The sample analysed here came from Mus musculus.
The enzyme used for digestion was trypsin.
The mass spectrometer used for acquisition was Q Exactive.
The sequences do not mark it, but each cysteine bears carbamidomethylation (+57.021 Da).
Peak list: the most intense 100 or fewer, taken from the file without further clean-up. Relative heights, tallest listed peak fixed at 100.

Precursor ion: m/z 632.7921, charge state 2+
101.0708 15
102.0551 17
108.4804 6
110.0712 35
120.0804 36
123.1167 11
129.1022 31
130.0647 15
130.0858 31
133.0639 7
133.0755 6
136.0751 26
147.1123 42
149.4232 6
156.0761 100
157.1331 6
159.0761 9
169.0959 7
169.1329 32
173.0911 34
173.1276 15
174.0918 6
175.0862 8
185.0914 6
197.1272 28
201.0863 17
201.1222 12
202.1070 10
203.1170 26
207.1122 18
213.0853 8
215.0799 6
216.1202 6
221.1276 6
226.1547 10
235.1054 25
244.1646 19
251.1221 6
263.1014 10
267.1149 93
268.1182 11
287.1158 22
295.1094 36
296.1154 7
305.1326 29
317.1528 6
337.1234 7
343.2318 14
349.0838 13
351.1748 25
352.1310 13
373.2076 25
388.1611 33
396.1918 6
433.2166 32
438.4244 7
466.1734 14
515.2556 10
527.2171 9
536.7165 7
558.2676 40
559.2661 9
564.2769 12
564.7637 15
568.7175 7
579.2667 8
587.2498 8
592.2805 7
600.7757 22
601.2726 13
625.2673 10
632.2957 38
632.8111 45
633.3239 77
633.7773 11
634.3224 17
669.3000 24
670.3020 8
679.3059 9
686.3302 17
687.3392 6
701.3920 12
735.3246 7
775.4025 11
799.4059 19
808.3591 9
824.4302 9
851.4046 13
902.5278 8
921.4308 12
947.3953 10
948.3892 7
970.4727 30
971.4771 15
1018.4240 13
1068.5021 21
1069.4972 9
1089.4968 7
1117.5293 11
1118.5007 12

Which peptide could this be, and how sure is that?
M(ox)FGNLQGLTMH
Confidence: near certain

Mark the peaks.
156.0761 y1 | 267.1149 a2 | 558.2676 y5 | 295.1094 b2 | 120.0804 Imm-F | 110.0712 Imm-H | 388.1611 y3 | 970.4727 y9 | 669.3000 y6-17 | 287.1158 y2 | 799.4059 y7 | 686.3302 y6 | 971.4771 y9 isotope | 101.0708 Imm-Q | 466.1734 b4 | 352.1310 b3 | 268.1182 a2 isotope | 515.2556 b5-64 | 559.2661 y5 isotope | 670.3020 y6-17 isotope | 296.1154 b2 isotope | 687.3392 y6 isotope

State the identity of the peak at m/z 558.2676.
Identity of m/z 558.2676: y5 - the last 5 residues (GLTMH), charge 1+.